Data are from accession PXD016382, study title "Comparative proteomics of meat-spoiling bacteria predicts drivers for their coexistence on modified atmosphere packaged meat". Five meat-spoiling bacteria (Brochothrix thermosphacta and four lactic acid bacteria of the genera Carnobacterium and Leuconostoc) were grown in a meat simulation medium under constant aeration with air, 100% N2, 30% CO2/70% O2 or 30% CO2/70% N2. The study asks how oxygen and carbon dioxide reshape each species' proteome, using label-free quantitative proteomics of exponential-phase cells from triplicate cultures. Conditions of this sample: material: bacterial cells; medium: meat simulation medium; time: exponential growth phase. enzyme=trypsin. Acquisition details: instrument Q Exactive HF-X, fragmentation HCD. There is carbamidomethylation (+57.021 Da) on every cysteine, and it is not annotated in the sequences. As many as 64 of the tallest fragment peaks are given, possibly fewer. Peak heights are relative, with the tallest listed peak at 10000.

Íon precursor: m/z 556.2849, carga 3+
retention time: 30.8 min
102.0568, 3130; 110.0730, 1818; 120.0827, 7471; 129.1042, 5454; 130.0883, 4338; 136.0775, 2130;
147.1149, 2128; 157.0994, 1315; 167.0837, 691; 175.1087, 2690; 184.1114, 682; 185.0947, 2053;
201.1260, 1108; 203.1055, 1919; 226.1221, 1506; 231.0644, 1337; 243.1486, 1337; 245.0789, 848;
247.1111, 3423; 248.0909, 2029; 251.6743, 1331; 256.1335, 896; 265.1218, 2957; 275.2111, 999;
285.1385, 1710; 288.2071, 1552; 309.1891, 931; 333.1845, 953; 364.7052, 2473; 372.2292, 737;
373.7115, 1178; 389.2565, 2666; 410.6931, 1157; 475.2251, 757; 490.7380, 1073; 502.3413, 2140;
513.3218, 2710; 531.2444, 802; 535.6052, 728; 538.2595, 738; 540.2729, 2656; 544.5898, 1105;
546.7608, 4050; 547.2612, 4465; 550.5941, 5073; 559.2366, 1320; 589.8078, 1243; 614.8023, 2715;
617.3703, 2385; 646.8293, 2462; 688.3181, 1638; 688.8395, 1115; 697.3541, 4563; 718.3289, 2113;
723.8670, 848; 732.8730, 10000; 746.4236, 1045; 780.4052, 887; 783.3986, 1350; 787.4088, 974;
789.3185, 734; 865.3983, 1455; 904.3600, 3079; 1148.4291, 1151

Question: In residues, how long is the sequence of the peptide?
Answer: Number of residues: 15.

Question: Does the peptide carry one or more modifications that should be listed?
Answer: No, there is none to report.

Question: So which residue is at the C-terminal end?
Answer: Arginine (R)

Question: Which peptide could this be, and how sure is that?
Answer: TTATNVVAYRDENGR
Posterior probability: 0.99

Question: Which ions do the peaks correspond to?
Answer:
- 102.0568: imm E
- 136.0775: imm Y
- 175.1087: a2
- 185.0947: b2-18
- 203.1055: b2
- 256.1335: b3-18
- 490.7380: y8^2
- 540.2729: y9^2
- 589.8078: y10^2
- 646.8293: y11^2
- 688.8395: y12-17^2
- 697.3541: y12^2
- 723.8670: y13-18^2
- 732.8730: y13^2
- 783.3986: y14^2

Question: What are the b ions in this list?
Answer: b2.